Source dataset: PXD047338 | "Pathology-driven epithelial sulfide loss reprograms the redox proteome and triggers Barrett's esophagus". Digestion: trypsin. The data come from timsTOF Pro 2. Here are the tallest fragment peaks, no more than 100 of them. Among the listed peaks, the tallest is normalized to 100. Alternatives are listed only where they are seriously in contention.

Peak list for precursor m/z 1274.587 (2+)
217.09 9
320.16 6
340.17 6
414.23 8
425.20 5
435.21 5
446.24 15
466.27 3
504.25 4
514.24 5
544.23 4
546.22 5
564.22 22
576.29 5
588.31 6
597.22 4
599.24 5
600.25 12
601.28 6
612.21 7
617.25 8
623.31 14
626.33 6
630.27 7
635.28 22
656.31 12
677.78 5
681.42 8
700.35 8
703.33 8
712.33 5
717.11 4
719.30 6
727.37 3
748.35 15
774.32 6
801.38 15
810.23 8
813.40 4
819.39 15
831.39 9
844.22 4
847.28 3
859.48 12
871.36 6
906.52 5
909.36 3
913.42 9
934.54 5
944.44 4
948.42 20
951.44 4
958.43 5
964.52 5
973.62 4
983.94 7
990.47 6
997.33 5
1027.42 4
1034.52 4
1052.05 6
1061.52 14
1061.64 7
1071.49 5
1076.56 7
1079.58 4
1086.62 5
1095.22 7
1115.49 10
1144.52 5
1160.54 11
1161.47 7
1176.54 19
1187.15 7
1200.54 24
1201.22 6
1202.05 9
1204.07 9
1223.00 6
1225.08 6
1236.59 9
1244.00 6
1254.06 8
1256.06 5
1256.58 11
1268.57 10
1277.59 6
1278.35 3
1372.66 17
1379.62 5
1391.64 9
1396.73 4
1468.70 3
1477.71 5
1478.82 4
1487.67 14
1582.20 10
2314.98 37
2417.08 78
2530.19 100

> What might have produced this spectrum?
TAFDEAIAELDTLSEESYKDSTL (0.99)

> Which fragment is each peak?
2417.08: b(22) | 1200.54: b(22)-NH3(2+) | 564.22: b(5) | 948.42: b(9) | 1176.54: b(11) | 1372.66: y(12) | 819.39: b(8) | 748.35: b(7) | 801.38: b(8)-H2O | 1061.52: b(10) | 1487.67: y(13) | 617.25: b(6)-H2O | 1277.59: b(12) | 320.16: b(3) | 546.22: b(5)-H2O | 1071.49: y(9) | 1477.71: b(14) | 435.21: y(4) | 813.40: y(7)

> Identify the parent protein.
14-3-3 protein zeta/delta (YWHAZ, P63104), residues 194 to 216.